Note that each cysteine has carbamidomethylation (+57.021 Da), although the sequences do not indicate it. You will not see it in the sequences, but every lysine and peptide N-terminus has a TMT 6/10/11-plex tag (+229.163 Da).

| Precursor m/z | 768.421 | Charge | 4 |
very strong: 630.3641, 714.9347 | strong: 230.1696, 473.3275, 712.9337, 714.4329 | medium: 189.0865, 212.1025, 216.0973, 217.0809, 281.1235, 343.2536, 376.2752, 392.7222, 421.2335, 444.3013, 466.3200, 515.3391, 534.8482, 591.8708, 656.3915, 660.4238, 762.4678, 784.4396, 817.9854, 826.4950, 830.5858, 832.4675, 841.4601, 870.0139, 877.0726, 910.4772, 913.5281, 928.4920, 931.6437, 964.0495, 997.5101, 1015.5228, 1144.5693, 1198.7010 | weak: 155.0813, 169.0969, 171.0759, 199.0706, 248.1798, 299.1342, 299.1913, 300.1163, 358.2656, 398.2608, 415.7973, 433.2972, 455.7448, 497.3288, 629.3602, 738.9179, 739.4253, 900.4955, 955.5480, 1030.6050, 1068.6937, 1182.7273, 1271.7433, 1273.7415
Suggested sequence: LTADPGGSSETSSQVLENHTKPK
Confidence: 99%
Other contenders: n/a
Chemical formula: C123[13C]12H223N32[15N]3O45
Calculated mass: 3069.6551 Da
Matched intensity: 69%
Bonds covered: 21 of 22
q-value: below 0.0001
From protein: DNA repair protein complementing XP-C cells (XPC, Q01831)
Residues: 339-361
Precursor neutral mass: 3069.655 Da
Order taken from the database: P5-G6
What each peak is:
ion	m/z
y1	376.2752
y2	473.3275
y3	830.5858
y3(2+)	415.7973
y4(2+)	466.3200
y5	1068.6937
y5(2+)	534.8482
y6	1182.7273
y6(2+)	591.8708
y7(2+)	656.3915
y8(2+)	712.9337
y9(2+)	762.4678
y10(2+)	826.4950
y11(2+)	870.0139
y12(2+)	913.5281
y13(2+)	964.0495
b1	343.2536
b2	444.3013
b3	515.3391
b4	630.3641
b6	784.4396
b7	841.4601
b8	928.4920
b9	1015.5228
b10	1144.5693
y1-18	358.2656
y10-17(2+)	817.9854
y13-17(2+)	955.5480
b3-18	497.3288
b8-18	910.4772
b9-18	997.5101
a8	900.4955
int PG	155.0813
int TS-18	171.0759
int TS	189.0865
int SE-18	199.0706
int PGG	212.1025
int SQ	216.0973
int SE	217.0809
int PGGS	299.1342
tag ion	230.1696

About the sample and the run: The biological material was derived from Homo sapiens. The protease used was trypsin. Spectra from Orbitrap Fusion, fragmentation method HCD.